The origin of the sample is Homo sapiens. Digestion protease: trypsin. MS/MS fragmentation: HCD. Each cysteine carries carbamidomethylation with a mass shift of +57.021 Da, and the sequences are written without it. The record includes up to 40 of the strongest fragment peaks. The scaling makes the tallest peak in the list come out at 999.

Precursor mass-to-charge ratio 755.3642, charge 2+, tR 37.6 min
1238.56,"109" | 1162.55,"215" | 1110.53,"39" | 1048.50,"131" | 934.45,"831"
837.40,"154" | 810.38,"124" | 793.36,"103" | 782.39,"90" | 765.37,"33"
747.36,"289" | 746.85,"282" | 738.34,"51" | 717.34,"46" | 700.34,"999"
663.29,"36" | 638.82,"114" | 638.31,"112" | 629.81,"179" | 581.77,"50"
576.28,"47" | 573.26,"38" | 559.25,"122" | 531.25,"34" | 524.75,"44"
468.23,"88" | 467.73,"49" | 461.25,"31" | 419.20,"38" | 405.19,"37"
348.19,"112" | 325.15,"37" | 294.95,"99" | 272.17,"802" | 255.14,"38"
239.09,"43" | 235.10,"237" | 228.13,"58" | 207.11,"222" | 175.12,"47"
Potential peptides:
* SFINNPHPAMEPR (very high)
Formula: C66H100N20O19S
Theoretical neutral mass: 1508.7194 Da
Explained intensity: 85%
Protein match: Mastermind-like protein 2 (MAML2, Q8IZL2)
Location: 540-552
Organism: Homo sapiens
Precursor neutral mass: 1508.714 Da
Stretches of unproven order: S1-F2, P8-E11
Annotated peaks: 175.12 y1; 207.11 a2; 228.13 internal IN; 235.10 b2; 255.14 y2-17; 272.17 y2; 348.19 b3; 419.20 y7^2+; 467.73 y8^2+; 524.75 y9^2+; 559.25 b5-17; 573.26 y10-17^2+; 576.28 b5; 581.77 y10^2+; 629.81 y11-17^2+; 638.31 y11^2+; 663.29 internal PHPAME; 700.34 y6; 746.85 prec-17^2+; 782.39 a7; 793.36 b7-17; 810.38 b7; 837.40 y7; 934.45 y8; 1048.50 y9; 1162.55 y10; 1238.56 b11